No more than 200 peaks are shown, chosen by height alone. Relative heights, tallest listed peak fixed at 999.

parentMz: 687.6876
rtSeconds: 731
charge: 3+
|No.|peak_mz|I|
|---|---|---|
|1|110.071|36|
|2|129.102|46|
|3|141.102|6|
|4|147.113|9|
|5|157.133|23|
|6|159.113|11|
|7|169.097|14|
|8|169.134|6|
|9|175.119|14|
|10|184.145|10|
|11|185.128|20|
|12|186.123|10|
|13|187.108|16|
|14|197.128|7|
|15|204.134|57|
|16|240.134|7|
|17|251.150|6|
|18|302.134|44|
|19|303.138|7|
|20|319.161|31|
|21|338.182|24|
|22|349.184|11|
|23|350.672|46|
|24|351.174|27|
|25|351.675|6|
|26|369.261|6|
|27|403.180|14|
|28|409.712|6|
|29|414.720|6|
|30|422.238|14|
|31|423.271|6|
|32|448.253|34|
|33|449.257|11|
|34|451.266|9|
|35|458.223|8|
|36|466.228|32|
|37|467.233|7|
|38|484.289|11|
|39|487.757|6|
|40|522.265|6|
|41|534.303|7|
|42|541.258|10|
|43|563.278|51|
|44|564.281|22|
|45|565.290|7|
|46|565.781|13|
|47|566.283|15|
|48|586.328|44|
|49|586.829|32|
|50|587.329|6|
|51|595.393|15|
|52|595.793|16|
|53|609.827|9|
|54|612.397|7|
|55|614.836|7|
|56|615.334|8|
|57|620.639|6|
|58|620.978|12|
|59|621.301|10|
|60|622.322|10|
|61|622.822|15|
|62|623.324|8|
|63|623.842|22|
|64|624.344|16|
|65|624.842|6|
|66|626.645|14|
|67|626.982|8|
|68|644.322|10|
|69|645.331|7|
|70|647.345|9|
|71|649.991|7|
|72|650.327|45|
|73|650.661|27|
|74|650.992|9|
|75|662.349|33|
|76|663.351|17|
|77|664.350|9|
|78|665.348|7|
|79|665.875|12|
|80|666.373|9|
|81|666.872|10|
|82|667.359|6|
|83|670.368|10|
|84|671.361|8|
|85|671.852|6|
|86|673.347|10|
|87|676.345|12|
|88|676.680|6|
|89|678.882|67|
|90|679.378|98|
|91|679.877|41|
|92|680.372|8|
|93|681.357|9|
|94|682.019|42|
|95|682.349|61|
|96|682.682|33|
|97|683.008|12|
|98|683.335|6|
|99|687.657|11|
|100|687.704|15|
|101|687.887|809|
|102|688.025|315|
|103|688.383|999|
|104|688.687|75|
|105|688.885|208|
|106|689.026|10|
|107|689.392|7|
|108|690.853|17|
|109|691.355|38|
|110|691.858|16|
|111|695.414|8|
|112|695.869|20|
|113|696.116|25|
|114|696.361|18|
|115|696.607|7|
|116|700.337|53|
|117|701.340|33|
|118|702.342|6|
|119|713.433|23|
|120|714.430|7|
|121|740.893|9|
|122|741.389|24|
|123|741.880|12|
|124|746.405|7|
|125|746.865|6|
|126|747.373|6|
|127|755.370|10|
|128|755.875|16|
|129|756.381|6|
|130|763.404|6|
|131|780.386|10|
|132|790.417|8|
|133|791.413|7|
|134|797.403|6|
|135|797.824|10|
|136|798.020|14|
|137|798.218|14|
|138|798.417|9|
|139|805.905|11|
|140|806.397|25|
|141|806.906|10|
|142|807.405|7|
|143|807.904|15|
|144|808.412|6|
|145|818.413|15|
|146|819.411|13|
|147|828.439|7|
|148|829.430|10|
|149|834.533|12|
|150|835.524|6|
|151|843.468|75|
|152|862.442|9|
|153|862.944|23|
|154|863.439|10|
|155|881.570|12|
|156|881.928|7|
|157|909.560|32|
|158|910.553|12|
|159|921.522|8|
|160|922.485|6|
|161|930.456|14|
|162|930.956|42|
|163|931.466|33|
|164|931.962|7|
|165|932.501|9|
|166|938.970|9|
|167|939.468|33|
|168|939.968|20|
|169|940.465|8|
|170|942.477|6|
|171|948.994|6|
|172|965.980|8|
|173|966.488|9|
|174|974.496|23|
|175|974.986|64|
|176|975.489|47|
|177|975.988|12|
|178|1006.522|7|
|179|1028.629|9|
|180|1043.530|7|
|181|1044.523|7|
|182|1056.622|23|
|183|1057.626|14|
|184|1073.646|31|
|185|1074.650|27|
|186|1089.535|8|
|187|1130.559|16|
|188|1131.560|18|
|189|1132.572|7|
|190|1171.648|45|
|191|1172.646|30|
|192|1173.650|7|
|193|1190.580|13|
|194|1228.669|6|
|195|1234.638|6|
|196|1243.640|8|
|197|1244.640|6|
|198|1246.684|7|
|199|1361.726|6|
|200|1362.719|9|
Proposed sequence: IAH[+15.9949]LTEHLSTNKHDVSSR
Chance of being right: 90%
Elemental formula: C86H141N29O30
Calculated mass: 2060.0399 Da
Mass error: +0.5 ppm
Backbone bonds with an ion: 16 of 17
Protein: Small ribosomal subunit protein uS15 (rpsO, B2UNB0)
Position in protein: 31-48
Taxon: Akkermansia muciniphila
Precursor neutral mass: 2060.041 Da
Order taken from the database: none
Peak assignments: y1 175.119, y3 349.184, y4 448.253, y5 563.278, y6 700.337, y6++ 350.672, y7 828.439, y7++ 414.720, y8 942.477, y9 1043.530, y9++ 522.265, y10 1130.559, y10++ 565.781, y11 1243.640, y11++ 622.322, y12++ 690.853, y13++ 755.370, y14++ 805.905, y15++ 862.442, y16++ 938.970, y17+++ 649.991, b2 185.128, b3 338.182, b4 451.266, b6 681.357, b7 818.413, b7++ 409.712, b12 1361.726, y13-NH3++ 746.865, y16-NH3++ 930.456, y17-NH3++ 965.980, b5-H2O 534.303, b13-H2O++ 740.893, a2 157.133, a4 423.271, a7 790.417, internal DVS 302.134, immonium H 110.071, internal DVS M+1 303.138, y6++ M+1 351.174, y6++ M+2 351.675, y4 M+1 449.257, y5 M+1 564.281, y10++ M+1 566.283, y11++ M+1 622.822, y11++ M+2 623.324, y6 M+1 701.340, y6 M+2 702.342, y13-NH3++ M+1 747.373, y13++ M+1 755.875, y13++ M+2 756.381, a7 M+1 791.413, b7 M+1 819.411, y17-NH3++ M+1 966.488, y10 M+1 1131.560, y10 M+2 1132.572, y11 M+1 1244.640, b12 M+1 1362.719

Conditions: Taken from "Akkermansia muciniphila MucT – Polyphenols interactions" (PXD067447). The sample was sourced from Akkermansia muciniphila ATCC BAA-835. Proteolysis was carried out with trypsin. Spectra were recorded on Orbitrap Exploris 480 using HCD fragmentation.